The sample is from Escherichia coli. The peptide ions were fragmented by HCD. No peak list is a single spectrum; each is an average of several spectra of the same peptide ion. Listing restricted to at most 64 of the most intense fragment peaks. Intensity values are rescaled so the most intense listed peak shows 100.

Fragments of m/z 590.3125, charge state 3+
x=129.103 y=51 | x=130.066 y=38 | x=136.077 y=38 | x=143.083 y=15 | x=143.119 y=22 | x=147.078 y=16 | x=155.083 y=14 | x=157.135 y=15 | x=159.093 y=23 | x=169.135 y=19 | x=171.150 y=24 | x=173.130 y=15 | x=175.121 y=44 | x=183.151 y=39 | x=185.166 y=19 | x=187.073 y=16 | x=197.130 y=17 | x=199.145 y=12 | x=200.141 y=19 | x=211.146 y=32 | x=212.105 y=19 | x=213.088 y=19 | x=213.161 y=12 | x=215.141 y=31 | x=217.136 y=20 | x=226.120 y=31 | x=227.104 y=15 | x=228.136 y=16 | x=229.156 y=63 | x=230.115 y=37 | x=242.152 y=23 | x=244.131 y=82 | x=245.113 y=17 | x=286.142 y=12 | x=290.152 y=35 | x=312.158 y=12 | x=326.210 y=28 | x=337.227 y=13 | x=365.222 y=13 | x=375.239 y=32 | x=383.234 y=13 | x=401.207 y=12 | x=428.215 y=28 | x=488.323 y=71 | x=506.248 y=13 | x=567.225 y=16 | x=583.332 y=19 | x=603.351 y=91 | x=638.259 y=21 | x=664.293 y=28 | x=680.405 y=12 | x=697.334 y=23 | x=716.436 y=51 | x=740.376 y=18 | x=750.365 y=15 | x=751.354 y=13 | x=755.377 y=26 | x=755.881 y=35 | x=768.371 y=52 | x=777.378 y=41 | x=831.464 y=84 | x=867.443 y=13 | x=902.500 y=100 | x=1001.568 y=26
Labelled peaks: 175.12 -> y1, 375.24 -> y3, 488.32 -> y4, 603.35 -> y5, 716.44 -> y6, 831.46 -> y7, 902.50 -> y8, 1001.57 -> y9, 242.15 -> b2, 697.33 -> b6, 768.37 -> b7, 867.44 -> b8, 755.88 -> y14-NH3++, 750.37 -> b7-H2O, 751.35 -> b7-NH3, 740.38 -> a7, 286.14 -> internal VAD, 159.09 -> W immonium
Putative peptide: LQGPDWAVADLDLSLR
Posterior probability: 0.99
PTMs: none | Formula: C79H125N21O25 | Matched intensity: 40% | Cleavages seen: 10 of 15